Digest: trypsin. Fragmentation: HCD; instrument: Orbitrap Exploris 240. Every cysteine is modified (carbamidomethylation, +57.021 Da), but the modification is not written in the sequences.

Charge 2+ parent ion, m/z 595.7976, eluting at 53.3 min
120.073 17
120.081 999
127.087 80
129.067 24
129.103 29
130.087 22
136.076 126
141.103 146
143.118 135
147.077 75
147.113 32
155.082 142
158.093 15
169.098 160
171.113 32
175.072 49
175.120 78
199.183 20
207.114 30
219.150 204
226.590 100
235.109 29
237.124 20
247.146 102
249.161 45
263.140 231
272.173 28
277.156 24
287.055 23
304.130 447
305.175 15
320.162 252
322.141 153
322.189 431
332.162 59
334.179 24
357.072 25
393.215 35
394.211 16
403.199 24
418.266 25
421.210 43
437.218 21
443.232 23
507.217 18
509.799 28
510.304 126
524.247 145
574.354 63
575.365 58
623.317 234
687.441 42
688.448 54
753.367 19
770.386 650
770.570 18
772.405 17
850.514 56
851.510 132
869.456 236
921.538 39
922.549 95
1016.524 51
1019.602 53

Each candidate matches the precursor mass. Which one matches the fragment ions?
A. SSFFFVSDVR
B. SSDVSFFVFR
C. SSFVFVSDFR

Answer C: SSFVFVSDFR. Per candidate, the matched b and y ions number 5 for A, 4 for B and 11 for C.

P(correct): 0.99
Peak identities:
| m/z | ion |
|---|---|
| 120.08 | imm F |
| 147.08 | a2 |
| 158.09 | y1-NH3 |
| 175.07 | b2 |
| 175.12 | y1 |
| 207.11 | SF-CO internal |
| 219.15 | FV-CO internal |
| 235.11 | SF internal |
| 247.15 | FV internal |
| 304.13 | b3-H2O |
| 322.14 | b3 |
| 322.19 | y2 |
| 334.18 | SFV internal |
| 393.22 | a4 |
| 394.21 | FVF internal |
| 403.20 | b4-H2O |
| 421.21 | b4 |
| 437.22 | y3 |
| 507.22 | y4-NH3 |
| 524.25 | y4 |
| 623.32 | y5 |
| 753.37 | y6-NH3 |
| 770.39 | y6 |
| 869.46 | y7 |
| 1016.52 | y8 |